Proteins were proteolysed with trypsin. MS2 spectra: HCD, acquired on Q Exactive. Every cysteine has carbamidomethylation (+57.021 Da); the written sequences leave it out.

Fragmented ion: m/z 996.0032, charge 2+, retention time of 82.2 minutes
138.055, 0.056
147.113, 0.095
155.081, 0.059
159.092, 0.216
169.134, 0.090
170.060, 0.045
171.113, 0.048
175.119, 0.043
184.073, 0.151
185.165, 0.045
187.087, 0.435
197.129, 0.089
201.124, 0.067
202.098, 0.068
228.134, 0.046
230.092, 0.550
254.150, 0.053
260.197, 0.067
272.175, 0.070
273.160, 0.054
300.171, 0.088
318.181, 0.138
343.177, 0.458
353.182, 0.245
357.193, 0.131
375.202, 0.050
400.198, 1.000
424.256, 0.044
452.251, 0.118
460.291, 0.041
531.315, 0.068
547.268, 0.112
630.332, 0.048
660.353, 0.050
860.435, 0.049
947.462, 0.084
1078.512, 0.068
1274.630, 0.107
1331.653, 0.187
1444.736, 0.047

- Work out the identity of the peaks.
  400.20: b3
230.09: b1
343.18: b2
159.09: W immonium
1331.65: b12
318.18: internal LGF
547.27: b4
1274.63: y12
147.11: y1
169.13: internal PV-CO
197.13: internal PV
947.46: y9
531.32: y5
1078.51: y10
202.10: a1
260.20: y2
155.08: internal GP
254.15: internal GPV
660.35: b5
375.20: internal GFLG
860.44: y8
171.11: internal LG
1444.74: y14

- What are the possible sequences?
  (carb)-WLGFLGPVMSAEEGDVIK
Estimated confidence: 90%

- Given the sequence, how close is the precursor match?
  Expected m/z 996.0008; deviation +2.4 ppm.